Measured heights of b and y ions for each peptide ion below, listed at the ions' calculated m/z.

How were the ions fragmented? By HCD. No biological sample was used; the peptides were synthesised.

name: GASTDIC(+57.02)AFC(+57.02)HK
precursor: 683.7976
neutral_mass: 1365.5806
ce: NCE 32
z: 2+
mz: [129.066,147.113,216.098,284.172,317.146,411.673,432.173,444.202,468.215,525.728,545.257,576.252,591.271,619.768,655.287,662.308,822.339,935.423,1050.450,1151.497,1220.482,1238.529]
abundance: [19,8,16,26,2,6,15,32,10,10,4,12,25,17,2,39,100,37,41,14,2,10]
ann: ["b(2)","y(1)","b(3)","y(2)","b(4)","y(6)^2","b(5)","y(3)","y(7)^2","y(8)^2","b(6)","y(9)^2","y(4)","y(10)^2","y(11)^2","y(5)","y(6)","y(7)","y(8)","y(9)","b(11)","y(10)"]

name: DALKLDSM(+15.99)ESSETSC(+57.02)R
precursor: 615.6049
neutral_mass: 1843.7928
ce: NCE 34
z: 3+
mz: [175.119,187.071,262.118,300.155,335.150,372.200,422.182,428.250,445.718,510.239,523.229,541.334,553.755,652.272,656.361,739.304,743.393,773.330,826.336,890.429,955.379,1019.471]
abundance: [82,72,2,16,15,3,47,6,5,5,100,15,4,56,22,91,38,8,48,12,17,5]
ann: ["y(1)","b(2)","y(4)^2","b(3)","y(2)","b(7)^2","y(3)","b(4)","b(8)^2","b(9)^2","y(4)","b(5)","b(10)^2","y(5)","b(6)","y(6)","b(7)","y(13)^2","y(7)","b(8)","y(8)","b(9)"]

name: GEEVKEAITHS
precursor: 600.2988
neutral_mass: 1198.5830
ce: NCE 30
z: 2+
mz: [187.071,243.109,316.114,344.156,393.211,415.182,442.745,457.241,479.248,507.267,528.278,547.777,571.788,657.320,672.320,743.357,785.415,856.441,884.484,957.489,1013.526]
abundance: [70,78,100,39,12,25,26,22,8,31,21,49,6,55,17,21,79,23,24,53,11]
ann: ["b(2)","y(2)","b(3)","y(3)","y(7)^2","b(4)","y(8)^2","y(4)","b(9)^2","y(9)^2","y(5)","b(10)^2","y(10)^2","y(6)","b(6)","b(7)","y(7)","b(8)","y(8)","b(9)","y(9)"]